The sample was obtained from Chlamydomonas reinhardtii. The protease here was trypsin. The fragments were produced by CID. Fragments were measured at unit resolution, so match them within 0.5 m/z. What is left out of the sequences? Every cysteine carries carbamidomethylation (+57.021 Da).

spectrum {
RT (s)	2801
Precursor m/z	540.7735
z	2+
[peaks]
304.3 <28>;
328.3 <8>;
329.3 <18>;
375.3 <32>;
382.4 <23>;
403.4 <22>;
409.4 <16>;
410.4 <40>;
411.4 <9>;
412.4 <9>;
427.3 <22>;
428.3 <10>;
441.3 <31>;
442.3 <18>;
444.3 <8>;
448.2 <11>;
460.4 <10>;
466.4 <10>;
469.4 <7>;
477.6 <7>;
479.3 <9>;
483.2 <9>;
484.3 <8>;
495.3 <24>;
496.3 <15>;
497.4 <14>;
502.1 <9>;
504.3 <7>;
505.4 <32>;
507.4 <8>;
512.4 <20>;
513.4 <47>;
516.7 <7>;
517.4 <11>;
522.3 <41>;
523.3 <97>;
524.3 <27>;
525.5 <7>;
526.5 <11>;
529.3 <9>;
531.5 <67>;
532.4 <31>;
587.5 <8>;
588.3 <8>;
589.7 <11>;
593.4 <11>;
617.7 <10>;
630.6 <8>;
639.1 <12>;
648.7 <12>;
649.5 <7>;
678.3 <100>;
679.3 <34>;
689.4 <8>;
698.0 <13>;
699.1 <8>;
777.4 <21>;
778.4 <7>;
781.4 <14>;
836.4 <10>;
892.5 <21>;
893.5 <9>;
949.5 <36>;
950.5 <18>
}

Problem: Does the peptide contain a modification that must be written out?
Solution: No, nothing to report.

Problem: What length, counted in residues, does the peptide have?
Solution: Peptide length = 10 residues.

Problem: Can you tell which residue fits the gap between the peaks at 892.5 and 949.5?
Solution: The two peaks differ by 57.0; this matches glycine (G), residue mass 57.0.

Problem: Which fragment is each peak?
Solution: y4 = 460.4; y6 = 678.3; y7 = 777.4; y8 = 892.5; y9 = 949.5; y6 M+1 = 679.3; y7 M+1 = 778.4; y8 M+1 = 893.5; y9 M+1 = 950.5

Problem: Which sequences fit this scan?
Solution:
* MGDVFAEIAK, probability 99%

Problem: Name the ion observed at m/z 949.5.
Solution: The signal at m/z 949.5 is annotated y9: the last 9 residues (GDVFAEIAK), charge 1+.

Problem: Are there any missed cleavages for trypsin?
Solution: None.